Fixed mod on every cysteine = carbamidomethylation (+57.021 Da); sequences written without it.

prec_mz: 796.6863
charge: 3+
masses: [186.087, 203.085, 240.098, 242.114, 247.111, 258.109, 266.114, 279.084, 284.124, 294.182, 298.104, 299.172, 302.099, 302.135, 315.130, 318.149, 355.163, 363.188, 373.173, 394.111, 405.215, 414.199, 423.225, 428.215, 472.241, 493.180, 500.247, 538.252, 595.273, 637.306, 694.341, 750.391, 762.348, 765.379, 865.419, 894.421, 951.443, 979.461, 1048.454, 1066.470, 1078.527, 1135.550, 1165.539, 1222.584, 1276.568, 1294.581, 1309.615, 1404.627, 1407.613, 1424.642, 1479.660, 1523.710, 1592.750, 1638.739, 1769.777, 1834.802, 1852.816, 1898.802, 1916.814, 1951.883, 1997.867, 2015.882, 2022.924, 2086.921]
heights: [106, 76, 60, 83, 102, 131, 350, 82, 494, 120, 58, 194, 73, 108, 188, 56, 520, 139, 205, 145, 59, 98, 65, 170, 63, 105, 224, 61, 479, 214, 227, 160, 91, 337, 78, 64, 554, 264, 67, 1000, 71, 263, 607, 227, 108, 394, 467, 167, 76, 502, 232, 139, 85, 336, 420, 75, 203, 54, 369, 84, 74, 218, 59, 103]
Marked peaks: {"242.114": "y4-NH3++", "247.111": "int. VM(ox)", "279.084": "int. M(ox)M", "284.124": "b3-H2O+", "302.135": "b3+", "318.149": "int. AVM(ox)", "355.163": "b4-H2O+", "363.188": "y3+", "373.173": "b4+", "394.111": "int. M(ox)MD", "472.241": "b5+", "493.180": "int. VM(ox)MD", "500.247": "y4+", "637.306": "y5+", "750.391": "y6+", "865.419": "y7+", "979.461": "y8+", "1078.527": "y9+", "1135.550": "y10+", "1222.584": "y11+", "1309.615": "y12+", "1407.613": "y13-NH3+", "1424.642": "y13+", "1523.710": "y14+", "1638.739": "y15+", "1769.777": "y16+", "1852.816": "y17-CH4SO+", "1898.802": "y17-H2O+", "1916.814": "y17+", "1951.883": "y18-CH4SO+", "1997.867": "y18-H2O+", "2015.882": "y18+", "2022.924": "y19-CH4SO+", "2086.921": "y19+"}
First choice: (ac)-ASTAVM(ox)MDVDSSGVNDLHHSEK (medium); (ac)-ASTAVMM(ox)DVDSSGVNDLHHSEK (very low)
Positional isomers that this scan does not fully resolve.
Protein's organism: Saccharomyces cerevisiae

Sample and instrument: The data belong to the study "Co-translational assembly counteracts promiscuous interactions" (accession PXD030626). The origin of the sample is Saccharomyces cerevisiae. Sample details: material: affinity pull-down eluate. Protease: trypsin. Mass spectrometer used: Orbitrap Fusion Lumos. Note that fragments of known charge are reported as if singly charged.